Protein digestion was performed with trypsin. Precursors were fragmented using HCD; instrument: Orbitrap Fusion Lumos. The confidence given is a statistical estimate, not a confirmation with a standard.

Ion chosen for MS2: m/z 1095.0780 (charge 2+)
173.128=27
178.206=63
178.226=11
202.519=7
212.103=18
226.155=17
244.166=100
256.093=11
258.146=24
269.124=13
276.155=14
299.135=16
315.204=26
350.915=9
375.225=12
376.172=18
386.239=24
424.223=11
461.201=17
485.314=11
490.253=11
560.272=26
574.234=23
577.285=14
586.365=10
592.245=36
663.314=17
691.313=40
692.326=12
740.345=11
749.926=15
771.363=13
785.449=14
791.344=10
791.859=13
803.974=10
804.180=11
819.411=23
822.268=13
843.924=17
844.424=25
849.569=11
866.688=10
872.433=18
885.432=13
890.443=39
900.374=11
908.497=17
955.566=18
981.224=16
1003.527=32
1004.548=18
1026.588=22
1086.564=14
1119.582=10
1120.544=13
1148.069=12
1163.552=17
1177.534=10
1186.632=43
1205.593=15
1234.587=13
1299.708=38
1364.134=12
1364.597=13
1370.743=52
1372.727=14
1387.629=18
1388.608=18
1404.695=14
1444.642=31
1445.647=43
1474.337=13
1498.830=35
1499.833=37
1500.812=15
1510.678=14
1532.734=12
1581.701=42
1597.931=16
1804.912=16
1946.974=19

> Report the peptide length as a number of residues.
The peptide is 21 residues long.

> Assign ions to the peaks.
226.155 y2-H2O+ | 244.166 y2+ | 315.204 y3+ | 376.172 b3+ | 386.239 y4+ | 461.201 int. PFSE | 485.314 y5+ | 560.272 int. PFSEV | 574.234 b5-H2O+ | 586.365 y6+ | 592.245 b5+ | 663.314 a6+ | 691.313 b6+ | 749.926 y15++ | 785.449 y8+ | 819.411 b7+ | 843.924 b16-H2O++ | 844.424 b16-NH3++ | 872.433 b8-H2O+ | 890.443 b8+ | 955.566 y10+ | 1003.527 b9+ | 1026.588 y11+ | 1086.564 parent-NH3++ | 1163.552 b10+ | 1186.632 y12+ | 1234.587 b11+ | 1299.708 y13+ | 1370.743 y14+ | 1404.695 b13+ | 1498.830 y15+ | 1499.833 y15+ isotope | 1532.734 b14+ | 1597.931 y16+

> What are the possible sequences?
MPFSEVKALC[Carbamidomethyl]AGLQATVAAPK - 99%
Probably mixed in: SLGPNSC[Carbamidomethyl]SANGPGLYLIHGPNLYC[Carbamidomethyl]YSDVEK (3+, m/z 1094.85): 258.146 b3+ | 276.155 y2+ | 375.225 y3+ | 490.253 y4+ | 577.285 y5+ | 740.345 y6+ | 900.374 y7+ | 1387.629 y11+ | 1444.642 y12+ | 1581.701 y13+